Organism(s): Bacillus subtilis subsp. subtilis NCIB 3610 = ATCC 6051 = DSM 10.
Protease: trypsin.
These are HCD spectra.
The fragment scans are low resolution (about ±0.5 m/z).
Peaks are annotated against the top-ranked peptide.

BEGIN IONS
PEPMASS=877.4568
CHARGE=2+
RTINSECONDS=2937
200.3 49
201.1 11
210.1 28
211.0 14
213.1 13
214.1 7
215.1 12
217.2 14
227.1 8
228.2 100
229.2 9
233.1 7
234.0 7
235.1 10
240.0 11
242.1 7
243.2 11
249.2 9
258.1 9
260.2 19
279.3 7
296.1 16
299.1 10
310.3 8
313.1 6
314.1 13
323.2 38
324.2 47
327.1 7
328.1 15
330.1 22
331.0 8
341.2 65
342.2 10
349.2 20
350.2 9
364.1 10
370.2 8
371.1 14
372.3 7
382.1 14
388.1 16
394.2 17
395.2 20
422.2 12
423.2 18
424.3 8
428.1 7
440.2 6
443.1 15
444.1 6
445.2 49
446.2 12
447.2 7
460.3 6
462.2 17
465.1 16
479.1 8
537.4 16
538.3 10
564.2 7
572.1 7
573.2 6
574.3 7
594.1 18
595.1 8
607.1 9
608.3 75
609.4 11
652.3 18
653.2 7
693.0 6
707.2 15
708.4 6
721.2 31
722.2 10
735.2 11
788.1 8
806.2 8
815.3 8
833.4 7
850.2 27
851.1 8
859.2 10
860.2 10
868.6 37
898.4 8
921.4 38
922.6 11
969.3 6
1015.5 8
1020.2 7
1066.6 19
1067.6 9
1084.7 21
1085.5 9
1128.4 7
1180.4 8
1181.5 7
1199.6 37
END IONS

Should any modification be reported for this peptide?
Negative.

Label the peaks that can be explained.
260.2 → y2
388.1 → y3
445.2 → y4
608.3 → y5
721.2 → y6
850.2 → y7
921.4 → y8
1084.7 → y9
1199.6 → y10
228.2 → b2
341.2 → b3
440.2 → b4
242.1 → y2-H2O
243.2 → y2-NH3
370.2 → y3-H2O
371.1 → y3-NH3
1066.6 → y9-H2O
210.1 → b2-H2O
323.2 → b3-H2O
324.2 → b3-NH3
422.2 → b4-H2O
423.2 → b4-NH3
537.4 → b5-H2O
652.3 → b6-H2O
815.3 → b7-H2O
1015.5 → b9-H2O
1128.4 → b10-H2O
200.3 → a2
313.1 → a3
868.6 → precursor-H2O++
446.2 → y4 13C
609.4 → y5 13C
722.2 → y6 13C
851.1 → y7 13C
922.6 → y8 13C
1067.6 → y9-H2O 13C
1085.5 → y9 13C

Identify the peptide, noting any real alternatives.
QVLVDDYAEIYGQLK, probability 0.99

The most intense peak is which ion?
Assignment for m/z 228.2: b2, i.e. the first 2 residues (QV), charge 1+.

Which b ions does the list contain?
b2, b3 and b4.

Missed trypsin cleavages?
No site was missed.

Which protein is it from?
Glucose-6-phosphate 3-dehydrogenase (ntdC, O07564), residues 213 to 227.